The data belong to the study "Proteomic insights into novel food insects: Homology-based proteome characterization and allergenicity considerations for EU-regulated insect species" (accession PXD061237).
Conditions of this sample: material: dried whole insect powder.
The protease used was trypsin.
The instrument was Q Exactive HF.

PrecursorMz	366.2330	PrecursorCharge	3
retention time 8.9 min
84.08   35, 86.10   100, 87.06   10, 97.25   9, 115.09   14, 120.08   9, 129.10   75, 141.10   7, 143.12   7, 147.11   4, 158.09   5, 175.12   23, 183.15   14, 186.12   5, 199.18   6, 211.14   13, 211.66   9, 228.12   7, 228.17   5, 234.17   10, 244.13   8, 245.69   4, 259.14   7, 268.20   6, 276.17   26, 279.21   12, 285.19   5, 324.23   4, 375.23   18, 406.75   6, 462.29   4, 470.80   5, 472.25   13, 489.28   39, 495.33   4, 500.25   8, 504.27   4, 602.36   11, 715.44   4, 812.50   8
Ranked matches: {"(+57.02)-VKPLLNVTR": "fairly confident, 85%", "other": "doubtful, 15%"}
Error: +0.7 ppm
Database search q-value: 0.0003
Precursor neutral mass: 1095.677 Da
Order not shown by the fragments: none
Identified fragments:
175.12: y1
276.17: y2
375.23: y3
489.28: y4
602.36: y5
715.44: y6
812.50: y7
406.75: y7(2+)
470.80: y8(2+)
285.19: b2
495.33: b4
158.09: y1-17
259.14: y2-17
472.25: y4-17
462.29: y8-17(2+)
129.10: a1
183.15: PL-28 internal
211.14: PL internal
324.23: PLL internal
84.08: imm. K-17
86.10: imm. L/I
87.06: imm. N